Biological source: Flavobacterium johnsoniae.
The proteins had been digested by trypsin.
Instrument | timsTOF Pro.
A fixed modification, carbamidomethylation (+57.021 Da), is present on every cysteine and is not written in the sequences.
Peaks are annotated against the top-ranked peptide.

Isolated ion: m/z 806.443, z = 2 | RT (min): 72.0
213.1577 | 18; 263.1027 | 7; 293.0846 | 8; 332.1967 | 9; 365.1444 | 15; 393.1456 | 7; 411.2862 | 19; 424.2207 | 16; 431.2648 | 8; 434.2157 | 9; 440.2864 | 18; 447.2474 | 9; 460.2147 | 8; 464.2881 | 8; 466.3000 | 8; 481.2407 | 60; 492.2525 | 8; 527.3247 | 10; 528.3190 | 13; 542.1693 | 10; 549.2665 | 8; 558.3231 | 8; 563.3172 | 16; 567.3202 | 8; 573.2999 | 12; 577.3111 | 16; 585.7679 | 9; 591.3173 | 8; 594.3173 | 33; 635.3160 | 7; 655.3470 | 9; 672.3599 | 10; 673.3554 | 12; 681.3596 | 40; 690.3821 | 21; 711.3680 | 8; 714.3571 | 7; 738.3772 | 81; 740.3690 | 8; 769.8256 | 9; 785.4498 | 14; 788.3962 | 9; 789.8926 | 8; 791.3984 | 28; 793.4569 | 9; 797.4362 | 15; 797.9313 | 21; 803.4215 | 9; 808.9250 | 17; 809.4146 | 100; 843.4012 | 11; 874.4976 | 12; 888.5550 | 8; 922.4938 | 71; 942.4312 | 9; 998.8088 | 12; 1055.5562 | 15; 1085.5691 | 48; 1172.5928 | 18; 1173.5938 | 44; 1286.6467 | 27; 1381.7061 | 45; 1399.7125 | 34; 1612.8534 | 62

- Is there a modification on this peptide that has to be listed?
  None to report.

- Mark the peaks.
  [(424.2207, "y(3)"), (481.2407, "y(4)"), (594.3173, "y(5)"), (681.3596, "y(6)"), (738.3772, "y(7)"), (809.4146, "y(8)"), (922.4938, "y(9)"), (1085.5691, "y(10)"), (1172.5928, "y(11)"), (1286.6467, "y(12)"), (1399.7125, "y(13)"), (213.1577, "b(2)"), (440.2864, "b(4)"), (527.3247, "b(5)"), (690.3821, "b(6)"), (874.4976, "b(8)"), (791.3984, "y(8)-18"), (635.3160, "y(12)-17^2"), (1381.7061, "y(13)-18"), (672.3599, "b(6)-18"), (673.3554, "b(6)-17"), (785.4498, "b(7)-18"), (797.4362, "parent-18^2"), (797.9313, "parent-17^2"), (365.1444, "int. NSY")]

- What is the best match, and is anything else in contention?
  LVLNSYLAGSIGNYK (prob. 0.99)

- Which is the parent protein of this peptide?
  TonB-dependent receptor (Fjoh_0423, A5FMW0), residues 551 to 565.